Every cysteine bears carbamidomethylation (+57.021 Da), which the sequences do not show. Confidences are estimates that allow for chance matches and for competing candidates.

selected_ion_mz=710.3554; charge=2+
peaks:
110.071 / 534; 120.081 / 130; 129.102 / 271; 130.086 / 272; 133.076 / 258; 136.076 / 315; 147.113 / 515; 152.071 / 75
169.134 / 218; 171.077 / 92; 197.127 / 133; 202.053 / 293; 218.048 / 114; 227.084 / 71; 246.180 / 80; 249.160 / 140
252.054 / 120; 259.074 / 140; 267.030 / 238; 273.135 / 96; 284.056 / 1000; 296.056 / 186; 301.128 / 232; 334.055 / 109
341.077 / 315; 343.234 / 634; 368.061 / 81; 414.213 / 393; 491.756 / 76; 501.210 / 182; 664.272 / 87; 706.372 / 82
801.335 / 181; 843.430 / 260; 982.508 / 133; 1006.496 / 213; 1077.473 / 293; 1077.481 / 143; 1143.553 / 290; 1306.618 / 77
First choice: LYHYHFTDPVK
Probability: 99%
Monoisotopic mass: 1418.6983 Da; Precursor mass error: -1.4 ppm; Cleavages seen: 8 of 10; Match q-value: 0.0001; Observed mass: 1418.696 Da
Annotation: 343.234 [y3+] | 110.071 [H immonium] | 147.113 [y1+] | 414.213 [b3+] | 136.076 [Y immonium] | 1143.553 [y9+] | 130.086 [y1-NH3+] | 129.102 [y1-H2O+] | 843.430 [y7+] | 301.128 [int(YH)] | 169.134 [int(PV-CO)] | 1006.496 [y8+] | 501.210 [int(HFTD)] | 1077.481 [b8+] | 249.160 [a2+] | 197.127 [int(PV)] | 120.081 [F immonium] | 273.135 [int(YH-CO)] | 706.372 [y6+] | 246.180 [y2+] | 1306.618 [y10+]

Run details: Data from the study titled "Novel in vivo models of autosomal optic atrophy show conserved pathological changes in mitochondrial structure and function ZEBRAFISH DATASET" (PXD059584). The sample was prepared from Danio rerio. Sample details: material: larval heads. Protein cleavage by trypsin. Acquisition was done on Q Exactive. Charge deconvolution was applied to those fragments whose charge was readable.